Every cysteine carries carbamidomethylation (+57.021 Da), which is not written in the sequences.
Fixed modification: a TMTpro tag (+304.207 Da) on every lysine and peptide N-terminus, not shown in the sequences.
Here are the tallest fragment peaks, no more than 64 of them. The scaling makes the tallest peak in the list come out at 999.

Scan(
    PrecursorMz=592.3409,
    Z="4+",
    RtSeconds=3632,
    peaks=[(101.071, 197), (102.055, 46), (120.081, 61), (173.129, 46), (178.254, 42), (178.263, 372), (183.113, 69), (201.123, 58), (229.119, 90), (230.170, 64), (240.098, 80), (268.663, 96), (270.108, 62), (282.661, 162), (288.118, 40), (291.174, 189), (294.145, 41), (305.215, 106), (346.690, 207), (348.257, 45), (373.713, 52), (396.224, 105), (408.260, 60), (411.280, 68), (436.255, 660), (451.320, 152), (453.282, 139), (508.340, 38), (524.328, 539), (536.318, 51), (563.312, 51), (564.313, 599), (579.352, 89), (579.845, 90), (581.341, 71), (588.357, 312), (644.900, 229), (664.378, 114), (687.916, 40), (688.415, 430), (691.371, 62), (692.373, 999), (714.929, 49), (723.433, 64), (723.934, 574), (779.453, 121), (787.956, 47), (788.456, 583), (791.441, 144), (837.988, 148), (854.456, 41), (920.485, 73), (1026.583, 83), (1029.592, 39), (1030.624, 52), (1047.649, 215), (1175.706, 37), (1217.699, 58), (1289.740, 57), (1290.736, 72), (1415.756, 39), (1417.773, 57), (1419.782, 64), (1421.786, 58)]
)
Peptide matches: {"MQQVEASLQPETLRK": "99%"}
Mods: only the fixed ones
Chemical formula: C90[13C]14H178N24[15N]4O31S
Calculated monoisotopic mass: 2365.3285 Da
Intensity explained: 73%
Bond coverage: 11 of 14
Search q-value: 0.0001
Fragment assignments: 101.071 = imm. Q | 102.055 = imm. E | 173.129 = int(SL-CO) | 183.113 = int(SL-H2O) | 201.123 = int(SL) | 229.119 = int(VE) | 270.108 = int(EAS-H2O) | 288.118 = int(EAS) | 305.215 = cleaved tag | 408.260 = a1+ | 411.280 = y4++ | 436.255 = b1+ | 451.320 = y1+ | 524.328 = y6++ | 536.318 = a2+ | 564.313 = b2+ | 579.352 = y7-H2O++ | 579.845 = y7-NH3++ | 588.357 = y7++ | 644.900 = y8++ | 664.378 = a3+ | 688.415 = y9++ | 692.373 = b3+ | 714.929 = y10-H2O++ | 723.934 = y10++ | 779.453 = y11-H2O++ | 788.456 = y11++ | 791.441 = b4+ | 837.988 = y12++ | 920.485 = b5+ | 1030.624 = y6-NH3+ | 1047.649 = y6+ | 1175.706 = y7+

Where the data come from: Organism: Mus musculus. Sample details: material: heart. Proteins were digested with trypsin. How were the spectra acquired? On Orbitrap Fusion Lumos, using HCD.